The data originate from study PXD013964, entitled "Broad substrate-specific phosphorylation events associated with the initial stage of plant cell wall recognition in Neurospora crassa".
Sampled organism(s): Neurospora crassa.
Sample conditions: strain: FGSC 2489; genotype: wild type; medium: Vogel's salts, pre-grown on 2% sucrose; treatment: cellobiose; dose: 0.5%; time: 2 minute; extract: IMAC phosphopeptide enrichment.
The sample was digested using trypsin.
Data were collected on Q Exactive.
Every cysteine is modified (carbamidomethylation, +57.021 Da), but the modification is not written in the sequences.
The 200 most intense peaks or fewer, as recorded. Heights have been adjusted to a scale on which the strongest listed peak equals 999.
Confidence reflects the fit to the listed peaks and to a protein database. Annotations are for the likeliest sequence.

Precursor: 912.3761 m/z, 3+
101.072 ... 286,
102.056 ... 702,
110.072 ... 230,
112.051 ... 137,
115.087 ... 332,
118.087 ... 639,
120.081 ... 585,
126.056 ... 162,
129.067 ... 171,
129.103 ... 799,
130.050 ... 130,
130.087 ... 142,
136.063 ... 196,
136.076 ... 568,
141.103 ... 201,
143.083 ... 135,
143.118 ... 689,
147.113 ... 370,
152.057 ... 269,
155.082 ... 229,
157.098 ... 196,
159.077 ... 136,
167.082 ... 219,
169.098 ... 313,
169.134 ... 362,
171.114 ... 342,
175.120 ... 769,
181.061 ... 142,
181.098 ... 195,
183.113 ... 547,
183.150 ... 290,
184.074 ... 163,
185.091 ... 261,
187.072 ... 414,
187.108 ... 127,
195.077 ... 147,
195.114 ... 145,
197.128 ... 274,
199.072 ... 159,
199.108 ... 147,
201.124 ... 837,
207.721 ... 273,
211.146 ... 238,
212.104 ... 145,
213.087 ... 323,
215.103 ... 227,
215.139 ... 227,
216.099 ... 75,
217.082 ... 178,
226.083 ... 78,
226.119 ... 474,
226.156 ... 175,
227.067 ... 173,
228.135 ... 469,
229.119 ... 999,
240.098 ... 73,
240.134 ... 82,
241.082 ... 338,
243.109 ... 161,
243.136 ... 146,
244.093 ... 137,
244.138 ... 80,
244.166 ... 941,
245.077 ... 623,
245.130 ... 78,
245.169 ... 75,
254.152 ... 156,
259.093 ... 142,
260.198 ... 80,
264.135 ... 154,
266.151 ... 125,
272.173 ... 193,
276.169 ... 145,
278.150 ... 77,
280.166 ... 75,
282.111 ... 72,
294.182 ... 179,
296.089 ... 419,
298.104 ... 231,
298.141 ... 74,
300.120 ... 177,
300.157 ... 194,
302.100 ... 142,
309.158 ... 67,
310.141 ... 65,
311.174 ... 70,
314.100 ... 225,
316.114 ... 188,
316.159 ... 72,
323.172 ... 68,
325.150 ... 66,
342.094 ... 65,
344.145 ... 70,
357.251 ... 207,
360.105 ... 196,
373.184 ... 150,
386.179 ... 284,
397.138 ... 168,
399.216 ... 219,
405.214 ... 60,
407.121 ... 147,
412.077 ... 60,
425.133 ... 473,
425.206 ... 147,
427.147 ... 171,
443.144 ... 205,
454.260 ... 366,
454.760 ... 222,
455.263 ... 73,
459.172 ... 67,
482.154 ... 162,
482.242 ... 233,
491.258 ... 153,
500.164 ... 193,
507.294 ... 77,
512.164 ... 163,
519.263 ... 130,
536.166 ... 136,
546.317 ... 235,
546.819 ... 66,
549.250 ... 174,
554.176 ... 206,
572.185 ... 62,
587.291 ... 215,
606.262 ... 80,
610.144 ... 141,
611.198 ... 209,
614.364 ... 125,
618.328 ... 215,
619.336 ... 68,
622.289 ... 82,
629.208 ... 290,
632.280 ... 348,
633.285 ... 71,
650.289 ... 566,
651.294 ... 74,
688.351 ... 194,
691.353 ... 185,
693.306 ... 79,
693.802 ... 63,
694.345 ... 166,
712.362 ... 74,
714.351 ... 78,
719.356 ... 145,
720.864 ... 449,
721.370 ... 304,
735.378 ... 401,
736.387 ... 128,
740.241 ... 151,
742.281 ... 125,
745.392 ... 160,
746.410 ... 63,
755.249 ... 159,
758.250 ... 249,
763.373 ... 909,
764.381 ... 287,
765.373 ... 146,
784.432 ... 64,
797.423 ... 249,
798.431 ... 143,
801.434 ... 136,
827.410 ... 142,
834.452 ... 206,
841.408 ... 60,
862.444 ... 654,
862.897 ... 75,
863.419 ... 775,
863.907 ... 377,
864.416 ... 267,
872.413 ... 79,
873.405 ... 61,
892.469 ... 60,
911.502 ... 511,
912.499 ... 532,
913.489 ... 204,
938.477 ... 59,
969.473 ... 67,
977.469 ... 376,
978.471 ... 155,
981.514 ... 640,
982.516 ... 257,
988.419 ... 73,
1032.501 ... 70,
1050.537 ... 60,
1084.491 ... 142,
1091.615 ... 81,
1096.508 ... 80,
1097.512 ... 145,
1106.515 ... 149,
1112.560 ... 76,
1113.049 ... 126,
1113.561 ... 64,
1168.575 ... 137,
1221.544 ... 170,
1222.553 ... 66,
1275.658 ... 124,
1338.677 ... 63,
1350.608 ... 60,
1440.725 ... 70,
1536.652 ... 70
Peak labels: {"118.09": "y1+", "386.18": "b4+", "549.25": "b5+", "650.29": "b6+", "763.37": "b7+", "862.44": "b8+", "977.47": "b9+", "1106.52": "b10+", "1221.54": "b11+", "1536.65": "b14+", "229.12": "y2-H2O+", "988.42": "y9-H3PO4+", "632.28": "b6-H2O+", "373.18": "b7-H2O++", "873.41": "b16-NH3++", "735.38": "a7+", "834.45": "a8+", "102.06": "imm. E", "136.08": "imm. Y", "633.29": "b6-H2O+ M+1", "651.29": "b6+ M+1", "736.39": "a7+ M+1", "764.38": "b7+ M+1", "978.47": "b9+ M+1", "1222.55": "b11+ M+1"}
Sequence: GRGDYTIVDEDEGELLGEES[+79.9663]DEEV, fairly high
Formula: C109H168N27O53P; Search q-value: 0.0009; Source protein: Vacuolar protein sorting/targeting protein 10 (vps10, Q7SH60); Residues: 1505-1528; Taxon: Neurospora crassa; Order taken from the database: G1-D4, E12-E14, L15-E23